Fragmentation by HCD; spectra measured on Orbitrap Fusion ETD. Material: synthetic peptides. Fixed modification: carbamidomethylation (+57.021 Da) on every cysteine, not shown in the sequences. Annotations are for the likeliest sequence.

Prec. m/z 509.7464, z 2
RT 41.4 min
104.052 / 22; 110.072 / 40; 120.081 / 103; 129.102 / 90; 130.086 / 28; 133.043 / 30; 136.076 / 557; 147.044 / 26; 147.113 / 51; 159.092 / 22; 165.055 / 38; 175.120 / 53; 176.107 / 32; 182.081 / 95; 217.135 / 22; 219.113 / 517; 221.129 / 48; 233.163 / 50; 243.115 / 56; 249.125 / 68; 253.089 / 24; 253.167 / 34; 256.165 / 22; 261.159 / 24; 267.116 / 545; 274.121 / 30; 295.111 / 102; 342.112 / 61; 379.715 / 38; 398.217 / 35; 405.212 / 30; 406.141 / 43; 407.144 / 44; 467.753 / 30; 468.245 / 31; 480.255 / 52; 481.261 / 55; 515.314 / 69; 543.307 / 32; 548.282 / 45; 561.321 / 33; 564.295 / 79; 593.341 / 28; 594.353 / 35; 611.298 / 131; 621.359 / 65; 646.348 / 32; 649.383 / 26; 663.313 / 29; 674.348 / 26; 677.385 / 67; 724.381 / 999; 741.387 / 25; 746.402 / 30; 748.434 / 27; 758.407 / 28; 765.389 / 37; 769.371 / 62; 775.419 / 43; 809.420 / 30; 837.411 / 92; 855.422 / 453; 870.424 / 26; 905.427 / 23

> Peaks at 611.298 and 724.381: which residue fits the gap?
A residue mass of 113.084, that of leucine or isoleucine (L/I), matches the observed gap of 113.083.

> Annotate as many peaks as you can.
104.05 -> Imm-M; 133.04 -> Imm-C(cam); 136.08 -> Imm-Y; 182.08 -> y1; 267.12 -> a2; 274.12 -> int(LC); 295.11 -> b2; 342.11 -> y2; 543.31 -> int(LRLC); 564.30 -> b4; 611.30 -> y4; 649.38 -> a5; 677.39 -> b5; 724.38 -> y5; 809.42 -> a6; 837.41 -> b6; 855.42 -> y6

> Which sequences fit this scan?
YMLRLCY
Conf.: 0.99

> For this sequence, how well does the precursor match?
The calculated value is m/z 509.7461, and the resulting error is +0.6 ppm.

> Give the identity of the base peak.
m/z 724.381, ion y5, the last 5 residues (LRLCY), charge 1+.

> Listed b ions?
b2, b4, b5 and b6.

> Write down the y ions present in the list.
y1, y2, y4, y5 and y6.